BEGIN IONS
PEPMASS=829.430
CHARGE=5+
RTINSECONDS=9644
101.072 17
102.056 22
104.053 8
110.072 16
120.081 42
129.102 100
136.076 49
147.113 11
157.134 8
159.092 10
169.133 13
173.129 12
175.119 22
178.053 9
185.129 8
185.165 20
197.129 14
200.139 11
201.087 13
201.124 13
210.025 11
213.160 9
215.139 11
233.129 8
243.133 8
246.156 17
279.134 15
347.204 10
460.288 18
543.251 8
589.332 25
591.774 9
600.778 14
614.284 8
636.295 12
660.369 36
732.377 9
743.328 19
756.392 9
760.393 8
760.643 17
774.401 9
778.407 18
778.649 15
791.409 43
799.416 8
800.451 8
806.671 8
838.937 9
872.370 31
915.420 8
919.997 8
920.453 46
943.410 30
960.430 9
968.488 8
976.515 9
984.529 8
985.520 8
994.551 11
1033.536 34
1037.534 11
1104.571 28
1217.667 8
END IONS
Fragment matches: 920.453 -> y_8 | 791.409 -> y_7 | 660.369 -> y_6 | 1033.536 -> y_9 | 872.370 -> b_7 | 943.410 -> b_8 | 1104.571 -> y_10 | 589.332 -> y_5 | 175.119 -> y_1 | 102.056 -> a_1 | 743.328 -> b_6 | 460.288 -> y_4 | 246.156 -> y_2 | 101.072 -> imm Q | 600.778 -> b_10^2 | 197.129 -> int LT-H2O | 201.087 -> int EA | 636.295 -> b_11^2 | 215.139 -> int LT | 200.139 -> int AK | 347.204 -> y_3 | 591.774 -> b_10-H2O^2 | 104.053 -> imm M | 915.420 -> a_8 | 243.133 -> int LE | 614.284 -> b_5 | 543.251 -> b_4 | 157.134 -> int AL-CO | 185.129 -> int AL | 1217.667 -> y_11
ID: ERQEAEEAKEALLQASRDQKKTQEQLALEMAELTAR isolated at M+1 [probable, 90%]
PTMs: none
Protein: Moesin (MSN, P26038)
Taxon: Homo sapiens
Precursor neutral mass: 4142.114 Da (M+1 peak)
Residues the ladder does not order: E1-E4, K9-E10, L12-Q25

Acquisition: The sample comes from Homo sapiens. The sample: material: peripheral blood mononuclear cells; treatment: untreated control; extract: nuclear proteins; method: Q Exactive LC-MS/MS. Digestion was done with trypsin. Tandem mass spectra were obtained by HCD.